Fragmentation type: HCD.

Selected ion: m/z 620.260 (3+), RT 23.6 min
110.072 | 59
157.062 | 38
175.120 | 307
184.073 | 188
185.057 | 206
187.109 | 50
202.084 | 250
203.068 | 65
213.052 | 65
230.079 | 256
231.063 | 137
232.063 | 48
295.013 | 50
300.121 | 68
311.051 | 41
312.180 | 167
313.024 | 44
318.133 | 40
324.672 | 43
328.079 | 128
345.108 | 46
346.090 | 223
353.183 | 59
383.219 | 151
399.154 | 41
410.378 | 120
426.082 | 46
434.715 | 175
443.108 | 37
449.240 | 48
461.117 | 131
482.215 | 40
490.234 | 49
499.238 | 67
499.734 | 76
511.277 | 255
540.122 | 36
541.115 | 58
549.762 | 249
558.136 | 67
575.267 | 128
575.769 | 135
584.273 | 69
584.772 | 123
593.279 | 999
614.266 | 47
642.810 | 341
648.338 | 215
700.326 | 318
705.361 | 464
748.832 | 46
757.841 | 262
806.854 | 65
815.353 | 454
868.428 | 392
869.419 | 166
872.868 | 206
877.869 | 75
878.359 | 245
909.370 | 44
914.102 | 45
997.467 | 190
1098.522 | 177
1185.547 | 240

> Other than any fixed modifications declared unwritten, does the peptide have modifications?
No, none.

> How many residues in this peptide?
16 residues in total.

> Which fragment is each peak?
110.072 -> immonium H | 175.120 -> y1 | 187.109 -> internal VS | 202.084 -> a2 | 203.068 -> internal DD-CO | 213.052 -> b2-NH3 | 230.079 -> b2 | 231.063 -> internal DD | 300.121 -> internal STE-H2O | 312.180 -> y2 | 318.133 -> internal STE | 324.672 -> y5++ | 328.079 -> b3-NH3 | 345.108 -> b3 | 346.090 -> internal DDD | 353.183 -> y6++ | 383.219 -> y3 | 434.715 -> y7++ | 443.108 -> b4-NH3 | 461.117 -> internal DDDD | 490.234 -> y8-H2O++ | 499.238 -> y8++ | 511.277 -> y4 | 549.762 -> y9++ | 558.136 -> b5-NH3 | 584.273 -> y10-H2O++ | 593.279 -> y10++ | 642.810 -> y11++ | 648.338 -> y5 | 700.326 -> y12++ | 705.361 -> y6 | 748.832 -> y13-H2O++ | 757.841 -> y13++ | 815.353 -> y14++ | 868.428 -> y7 | 872.868 -> y15++ | 997.467 -> y8 | 1098.522 -> y9 | 1185.547 -> y10

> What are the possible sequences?
NDDDDVSTEYGHQAHR (firm)

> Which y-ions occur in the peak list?
y1, y2, y3, y4, y5, y6, y7, y8, y9, y10, y11, y12, y13, y14 and y15.

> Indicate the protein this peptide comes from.
Sarcoplasmic reticulum histidine-rich calcium-binding protein (HRC, P23327), residues 305 to 320.

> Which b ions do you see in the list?
b2 and b3.

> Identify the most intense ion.
m/z 593.279: y10++, the last 10 residues (STEYGHQAHR), charge 2+.